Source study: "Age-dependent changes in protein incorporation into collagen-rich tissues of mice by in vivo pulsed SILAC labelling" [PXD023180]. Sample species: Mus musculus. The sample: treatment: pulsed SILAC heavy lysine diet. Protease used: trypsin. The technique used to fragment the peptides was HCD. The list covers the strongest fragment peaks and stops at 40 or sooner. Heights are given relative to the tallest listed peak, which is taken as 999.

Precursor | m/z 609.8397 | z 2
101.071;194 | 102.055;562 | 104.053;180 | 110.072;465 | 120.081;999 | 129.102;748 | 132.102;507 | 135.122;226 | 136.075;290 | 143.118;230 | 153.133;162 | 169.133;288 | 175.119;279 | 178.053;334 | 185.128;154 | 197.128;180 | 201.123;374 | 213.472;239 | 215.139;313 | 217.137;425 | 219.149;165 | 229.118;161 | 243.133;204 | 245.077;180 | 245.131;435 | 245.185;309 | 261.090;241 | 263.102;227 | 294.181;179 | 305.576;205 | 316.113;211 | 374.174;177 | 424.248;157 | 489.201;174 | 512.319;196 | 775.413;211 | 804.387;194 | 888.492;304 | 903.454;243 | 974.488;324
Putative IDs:
1. GLKNVFDEAIL (confidence 0.70)
Identified fragments:
m/z 132.102: y1 +L
m/z 245.185: y2 +I
m/z 512.319: b5
m/z 903.454: b8 +FDE
m/z 974.488: b9 +A
m/z 143.118: a2
m/z 316.113: int(DEA)
m/z 102.055: Imm-E
m/z 120.081: Imm-F